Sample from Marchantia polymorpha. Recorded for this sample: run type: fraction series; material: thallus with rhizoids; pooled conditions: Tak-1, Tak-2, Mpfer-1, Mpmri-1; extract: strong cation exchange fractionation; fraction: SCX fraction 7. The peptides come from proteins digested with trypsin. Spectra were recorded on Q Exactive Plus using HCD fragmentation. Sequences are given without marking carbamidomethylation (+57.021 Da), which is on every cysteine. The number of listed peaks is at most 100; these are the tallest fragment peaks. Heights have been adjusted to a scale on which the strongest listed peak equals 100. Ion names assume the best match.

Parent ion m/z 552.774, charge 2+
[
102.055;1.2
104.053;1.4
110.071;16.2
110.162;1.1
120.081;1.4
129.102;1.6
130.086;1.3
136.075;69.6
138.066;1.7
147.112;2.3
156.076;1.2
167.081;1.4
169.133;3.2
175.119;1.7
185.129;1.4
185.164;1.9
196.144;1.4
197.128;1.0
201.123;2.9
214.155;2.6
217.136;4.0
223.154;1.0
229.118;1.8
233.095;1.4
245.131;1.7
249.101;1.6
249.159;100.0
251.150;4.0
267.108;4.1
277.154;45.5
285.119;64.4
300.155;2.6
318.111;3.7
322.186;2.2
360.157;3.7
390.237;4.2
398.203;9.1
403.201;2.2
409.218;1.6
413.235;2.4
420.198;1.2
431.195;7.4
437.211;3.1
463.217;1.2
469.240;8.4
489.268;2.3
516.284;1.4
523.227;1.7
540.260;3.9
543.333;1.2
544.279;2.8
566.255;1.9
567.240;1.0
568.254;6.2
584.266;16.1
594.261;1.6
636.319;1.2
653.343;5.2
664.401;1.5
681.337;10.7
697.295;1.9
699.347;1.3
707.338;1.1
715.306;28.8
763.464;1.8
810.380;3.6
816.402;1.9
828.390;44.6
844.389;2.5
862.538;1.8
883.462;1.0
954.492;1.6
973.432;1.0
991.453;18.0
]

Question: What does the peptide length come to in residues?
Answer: The peptide is 9 residues long.

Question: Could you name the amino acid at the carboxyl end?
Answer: That is glutamate (E).

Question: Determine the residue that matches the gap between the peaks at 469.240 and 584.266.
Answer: That is a gap of 115.026, so it matches aspartate (D) (residue mass 115.027).

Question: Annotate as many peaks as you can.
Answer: Imm-E at 102.055, Imm-M at 104.053, Imm-H at 110.071, Imm-Y at 136.075, internal AL at 185.129, internal LM-CO at 217.136, internal LH-CO at 223.154, internal LM at 245.131, a2 at 249.159, internal LH at 251.150, y2-H2O at 267.108, b2 at 277.154, y2 at 285.119, internal DAL at 300.155, internal MDA at 318.111, internal ALH at 322.186, internal LMD at 360.157, b3 at 390.237, y3 at 398.203, internal LMDA at 431.195, internal DALH at 437.211, y4 at 469.240, y5-H2O at 566.255, y5 at 584.266, y6-H2O at 697.295, b6 at 707.338, y6 at 715.306, y7-H2O at 810.380, y7 at 828.390, y8 at 991.453

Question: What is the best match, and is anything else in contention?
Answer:
1. IYLMDALHE (near certain)

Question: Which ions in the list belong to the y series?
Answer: y2, y3, y4, y5, y6, y7 and y8.

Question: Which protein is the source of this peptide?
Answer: Eukaryotic translation initiation factor 3 subunit H (AXG93_2520s1220, A0A176W616), residues 374 to 382 (shared; other genes: 1).

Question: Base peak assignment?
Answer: You are looking at a2 at m/z 249.159, which corresponds to the first 2 residues (IY), charge 1+, minus CO.